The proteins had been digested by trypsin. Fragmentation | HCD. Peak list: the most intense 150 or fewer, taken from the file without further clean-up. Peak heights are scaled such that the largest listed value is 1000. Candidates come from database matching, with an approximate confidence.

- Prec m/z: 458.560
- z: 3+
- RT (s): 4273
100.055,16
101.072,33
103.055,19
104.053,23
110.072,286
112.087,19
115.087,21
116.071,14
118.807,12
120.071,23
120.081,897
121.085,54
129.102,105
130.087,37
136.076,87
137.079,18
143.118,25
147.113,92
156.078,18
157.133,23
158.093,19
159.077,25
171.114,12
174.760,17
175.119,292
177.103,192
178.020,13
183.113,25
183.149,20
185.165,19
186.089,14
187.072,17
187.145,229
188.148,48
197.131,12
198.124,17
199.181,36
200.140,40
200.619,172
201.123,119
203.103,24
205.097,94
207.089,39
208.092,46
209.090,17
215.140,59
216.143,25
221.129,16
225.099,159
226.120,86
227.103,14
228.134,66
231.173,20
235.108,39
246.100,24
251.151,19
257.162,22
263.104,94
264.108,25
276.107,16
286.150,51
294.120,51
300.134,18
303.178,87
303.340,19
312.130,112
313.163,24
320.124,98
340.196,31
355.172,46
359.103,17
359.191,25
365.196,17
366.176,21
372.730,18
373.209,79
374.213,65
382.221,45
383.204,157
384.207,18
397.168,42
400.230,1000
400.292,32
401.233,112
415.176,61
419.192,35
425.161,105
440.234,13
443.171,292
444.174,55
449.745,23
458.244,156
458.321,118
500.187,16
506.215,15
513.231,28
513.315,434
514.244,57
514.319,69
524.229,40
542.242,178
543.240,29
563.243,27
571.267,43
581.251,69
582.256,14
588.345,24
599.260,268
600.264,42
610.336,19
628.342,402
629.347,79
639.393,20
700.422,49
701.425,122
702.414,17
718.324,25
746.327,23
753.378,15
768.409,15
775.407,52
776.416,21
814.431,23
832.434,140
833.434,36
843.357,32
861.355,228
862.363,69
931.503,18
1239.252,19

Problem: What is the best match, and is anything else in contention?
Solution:
1) HSSMVGFDLPQR (confidence 99%)

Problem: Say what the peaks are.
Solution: 175.119 = y1, 303.178 = y2, 400.230 = y3, 200.619 = y3^2+, 513.315 = y4, 257.162 = y4^2+, 628.342 = y5, 775.407 = y6, 832.434 = y7, 931.503 = y8, 225.099 = b2, 312.130 = b3, 443.171 = b4, 542.242 = b5, 599.260 = b6, 300.134 = b6^2+, 746.327 = b7, 861.355 = b8, 158.093 = y1-17, 286.150 = y2-17, 382.221 = y3-18, 383.204 = y3-17, 610.336 = y5-18, 207.089 = b2-18, 294.120 = b3-18, 425.161 = b4-18, 524.229 = b5-18, 581.251 = b6-18, 415.176 = a4, 514.244 = a5, 571.267 = a6, 177.103 = internal-GF-28, 198.124 = internal-PQ-28, 205.097 = internal-GF, 226.120 = internal-PQ, 235.108 = internal-FD-28, 263.104 = internal-FD, 320.124 = internal-GFD, 419.192 = internal-VGFD, 101.072 = immonium Q, 104.053 = immonium M, 110.072 = immonium H, 112.087 = immonium R-17, 120.081 = immonium F, 121.085 = immonium F 13C, 264.108 = internal-FD 13C, 384.207 = y3-17 13C, 401.233 = y3 13C, 444.174 = b4 13C, 514.319 = y4 13C, 543.240 = b5 13C, 582.256 = b6-18 13C, 600.264 = b6 13C, 629.347 = y5 13C, 776.416 = y6 13C, 833.434 = y7 13C, 862.363 = b8 13C

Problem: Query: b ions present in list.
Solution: b2, b3, b4, b5, b6, b7 and b8.

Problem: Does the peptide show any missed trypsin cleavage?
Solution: No.

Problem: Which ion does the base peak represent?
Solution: What appears at m/z 400.230 is y3, namely the last 3 residues (PQR), charge 1+.